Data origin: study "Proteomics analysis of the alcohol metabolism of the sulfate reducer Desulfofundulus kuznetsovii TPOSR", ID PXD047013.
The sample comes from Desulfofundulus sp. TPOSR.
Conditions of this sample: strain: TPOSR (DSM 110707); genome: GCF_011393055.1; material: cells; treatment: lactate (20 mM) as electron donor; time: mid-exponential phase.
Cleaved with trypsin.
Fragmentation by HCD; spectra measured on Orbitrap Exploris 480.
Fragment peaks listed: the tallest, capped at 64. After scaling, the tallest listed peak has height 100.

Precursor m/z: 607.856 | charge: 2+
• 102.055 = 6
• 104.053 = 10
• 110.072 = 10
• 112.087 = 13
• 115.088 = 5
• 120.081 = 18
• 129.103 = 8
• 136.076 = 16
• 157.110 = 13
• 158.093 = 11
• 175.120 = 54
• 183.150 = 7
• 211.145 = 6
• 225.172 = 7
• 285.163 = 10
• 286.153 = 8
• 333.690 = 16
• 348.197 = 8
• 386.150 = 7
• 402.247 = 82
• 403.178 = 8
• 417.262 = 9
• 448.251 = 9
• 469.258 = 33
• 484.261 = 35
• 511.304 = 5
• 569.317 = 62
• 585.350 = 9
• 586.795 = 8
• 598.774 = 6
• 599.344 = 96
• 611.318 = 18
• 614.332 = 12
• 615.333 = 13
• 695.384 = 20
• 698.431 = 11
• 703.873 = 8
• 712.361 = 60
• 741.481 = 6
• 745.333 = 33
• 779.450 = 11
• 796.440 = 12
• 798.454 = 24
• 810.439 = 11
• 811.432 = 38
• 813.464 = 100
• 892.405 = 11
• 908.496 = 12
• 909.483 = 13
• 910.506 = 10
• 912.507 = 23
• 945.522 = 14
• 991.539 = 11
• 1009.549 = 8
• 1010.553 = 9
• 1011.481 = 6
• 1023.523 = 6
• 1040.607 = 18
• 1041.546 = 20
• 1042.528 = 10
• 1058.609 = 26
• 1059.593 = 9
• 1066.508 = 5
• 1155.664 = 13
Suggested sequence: RLFPAIDVQR
Conf.: confident, 99%
Modifications: none
Molecular formula: C55H91N17O14
Share of listed intensity explained: 44%
Measured neutral mass: 1213.697 Da
Residues whose order the peaks leave open: P4-A5, V8-Q9
Ion assignments:
813.464  b7
599.344  parent-17^2
402.247  y3
175.120  y1
1058.609  y9
798.454  y7
1040.607  b9
120.081  imm F
945.522  y8
157.110  y1-18
112.087  imm R-17
796.440  b7-17
158.093  y1-17
698.431  b6
417.262  b3
448.251  b8-17^2
585.350  b5
286.153  y2-17
Another precursor seems to contribute: YLSHLPVVVDPSHGIGK/3 at m/z 606.67, with y5 511.304, b5 614.332, y7 695.384, y9 909.483